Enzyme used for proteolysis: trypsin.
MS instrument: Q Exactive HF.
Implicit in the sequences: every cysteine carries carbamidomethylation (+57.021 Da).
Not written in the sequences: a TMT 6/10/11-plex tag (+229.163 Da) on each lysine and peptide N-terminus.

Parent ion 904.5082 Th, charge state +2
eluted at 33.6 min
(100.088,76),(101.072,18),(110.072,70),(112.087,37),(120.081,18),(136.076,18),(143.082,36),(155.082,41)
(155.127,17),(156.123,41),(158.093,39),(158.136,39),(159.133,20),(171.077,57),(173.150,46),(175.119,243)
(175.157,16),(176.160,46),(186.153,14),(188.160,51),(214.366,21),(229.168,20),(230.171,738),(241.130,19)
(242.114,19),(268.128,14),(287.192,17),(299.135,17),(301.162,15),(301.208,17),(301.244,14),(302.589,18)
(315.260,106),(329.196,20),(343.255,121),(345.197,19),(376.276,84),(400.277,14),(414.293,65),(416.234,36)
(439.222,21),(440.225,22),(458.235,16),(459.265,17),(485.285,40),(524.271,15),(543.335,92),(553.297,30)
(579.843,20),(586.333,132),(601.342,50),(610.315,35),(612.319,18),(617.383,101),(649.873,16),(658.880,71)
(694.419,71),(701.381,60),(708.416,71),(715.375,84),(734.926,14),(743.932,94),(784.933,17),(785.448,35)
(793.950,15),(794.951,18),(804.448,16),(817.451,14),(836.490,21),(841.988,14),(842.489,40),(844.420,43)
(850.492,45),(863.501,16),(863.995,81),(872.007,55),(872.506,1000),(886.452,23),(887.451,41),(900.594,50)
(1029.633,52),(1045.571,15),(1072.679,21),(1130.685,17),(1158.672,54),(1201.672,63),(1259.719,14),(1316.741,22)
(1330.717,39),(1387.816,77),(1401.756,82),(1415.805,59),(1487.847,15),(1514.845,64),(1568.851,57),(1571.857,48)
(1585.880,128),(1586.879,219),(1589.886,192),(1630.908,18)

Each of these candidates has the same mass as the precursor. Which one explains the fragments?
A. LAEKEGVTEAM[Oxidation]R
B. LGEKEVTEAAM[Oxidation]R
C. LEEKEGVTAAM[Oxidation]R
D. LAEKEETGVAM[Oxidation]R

Answer D: LAEKEETGVAM[Oxidation]R.

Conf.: 99%
Assignments: imm R-NH3 at 112.087, y1-NH3 at 158.093, y1 at 175.119, cleaved tag at 230.171, a1 at 315.260, y3-CH4SO at 329.196, b1 at 343.255, b2 at 414.293, y5-CH4SO at 485.285, b3 at 543.335, b6(2+) at 579.843, y6-CH4SO at 586.333, b8-H2O(2+) at 649.873, b8(2+) at 658.880, b9(2+) at 708.416, y7-CH4SO at 715.375, b10-H2O(2+) at 734.926, b10(2+) at 743.932, b11(2+) at 817.451, y8-CH4SO at 844.420, parent-CH4SO(2+) at 872.506, b4 at 900.594, b5 at 1029.633, a6 at 1130.685, b6 at 1158.672, y9-CH4SO at 1201.672, b7 at 1259.719, b8 at 1316.741, y10-CH4SO at 1330.717, a9 at 1387.816, y11-CH4SO at 1401.756, b9 at 1415.805